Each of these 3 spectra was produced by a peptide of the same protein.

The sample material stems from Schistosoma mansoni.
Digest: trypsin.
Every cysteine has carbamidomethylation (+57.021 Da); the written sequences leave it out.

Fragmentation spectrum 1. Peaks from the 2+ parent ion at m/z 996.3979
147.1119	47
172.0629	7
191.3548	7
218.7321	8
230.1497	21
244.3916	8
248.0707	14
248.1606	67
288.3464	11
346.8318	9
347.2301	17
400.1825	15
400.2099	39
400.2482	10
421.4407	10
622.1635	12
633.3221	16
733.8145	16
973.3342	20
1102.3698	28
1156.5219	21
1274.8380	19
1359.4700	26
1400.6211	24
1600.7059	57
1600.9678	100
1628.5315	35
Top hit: CSSEEENHEQENGDVTK (confidence 99%)
Fragment matches:
y2 248.1606
y1 147.1119
b14-NH3 1628.5315
b9 1102.3698
b11 1359.4700
y2-H2O 230.1497
y10 1156.5219
b8 973.3342
y3 347.2301
y6 633.3221
b2 248.0707

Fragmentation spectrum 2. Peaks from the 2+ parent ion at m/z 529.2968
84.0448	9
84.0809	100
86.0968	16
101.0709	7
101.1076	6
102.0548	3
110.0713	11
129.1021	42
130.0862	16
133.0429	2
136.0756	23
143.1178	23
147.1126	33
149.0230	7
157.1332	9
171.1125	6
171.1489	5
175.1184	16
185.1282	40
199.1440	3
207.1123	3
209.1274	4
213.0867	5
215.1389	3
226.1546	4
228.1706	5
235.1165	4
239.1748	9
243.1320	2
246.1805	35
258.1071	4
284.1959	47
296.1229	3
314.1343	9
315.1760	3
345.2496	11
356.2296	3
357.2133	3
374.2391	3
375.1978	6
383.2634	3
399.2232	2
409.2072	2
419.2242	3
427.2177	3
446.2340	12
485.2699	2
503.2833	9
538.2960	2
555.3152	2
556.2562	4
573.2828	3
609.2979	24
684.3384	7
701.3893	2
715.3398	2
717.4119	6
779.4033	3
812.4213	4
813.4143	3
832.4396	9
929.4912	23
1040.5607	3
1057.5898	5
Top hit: KPDTIEQVK (confidence 99%)
Fragment matches:
immonium K-NH3 84.0809
y1-H2O 129.1021
y2 246.1805
y1 147.1126
y8 929.4912
y1-NH3 130.0862
immonium L/I 86.0968
immonium E-H2O 84.0448
y7 832.4396
internal-PDT 314.1343
y4 503.2833
immonium Q 101.0709
a1 101.1076
y6 717.4119
precursor 1057.5898
y2-H2O 228.1706
internal-PDTIE 556.2562
b2 226.1546
b2-NH3 209.1274
b7 812.4213
internal-PDTI 427.2177
internal-PDT-H2O 296.1229
y3-H2O 356.2296
y3-NH3 357.2133
immonium E 102.0548
y3 374.2391
y4-H2O 485.2699
b5 555.3152

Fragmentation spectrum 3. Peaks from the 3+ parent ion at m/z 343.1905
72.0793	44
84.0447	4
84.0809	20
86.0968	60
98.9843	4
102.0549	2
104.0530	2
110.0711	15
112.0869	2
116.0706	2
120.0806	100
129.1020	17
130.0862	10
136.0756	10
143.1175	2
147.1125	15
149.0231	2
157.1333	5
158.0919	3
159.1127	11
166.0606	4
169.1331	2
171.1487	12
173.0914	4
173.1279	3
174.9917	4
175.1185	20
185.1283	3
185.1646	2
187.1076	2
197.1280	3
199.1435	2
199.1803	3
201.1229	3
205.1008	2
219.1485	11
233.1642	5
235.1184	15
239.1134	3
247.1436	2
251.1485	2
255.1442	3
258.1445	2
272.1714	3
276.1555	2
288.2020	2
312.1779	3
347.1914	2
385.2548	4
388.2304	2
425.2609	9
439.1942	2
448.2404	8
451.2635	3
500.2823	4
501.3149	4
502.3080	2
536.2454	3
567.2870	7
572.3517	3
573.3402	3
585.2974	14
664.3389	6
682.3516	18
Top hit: FVVPHTAEK (confidence 99%)
Fragment matches:
immonium F 120.0806
immonium V 72.0793
immonium K-NH3 84.0809
y6 682.3516
y1-H2O 129.1020
internal-PH 235.1184
y1 147.1125
immonium H 110.0711
y5 585.2974
internal-VV-CO 171.1487
a2 219.1485
y1-NH3 130.0862
y4 448.2404
y5-H2O 567.2870
y6-H2O 664.3389
immonium E-H2O 84.0447
internal-TA 173.0914
internal-HT 239.1134
internal-VP 197.1280
internal-PHTAE 536.2454
y2-H2O 258.1445
internal-VP-CO 169.1331
y2 276.1555
y3 347.1914
immonium E 102.0549
internal-VV 199.1435
internal-HTAE 439.1942
b2 247.1436

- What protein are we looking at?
  Ovule protein (G4V6T7).

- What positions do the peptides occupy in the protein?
  FVVPHTAEK (8-16), KPDTIEQVK (23-31), CSSEEENHEQENGDVTK (55-71).

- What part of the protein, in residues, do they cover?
  The sequence coverage is 35 of 291 residues, equal to 12%.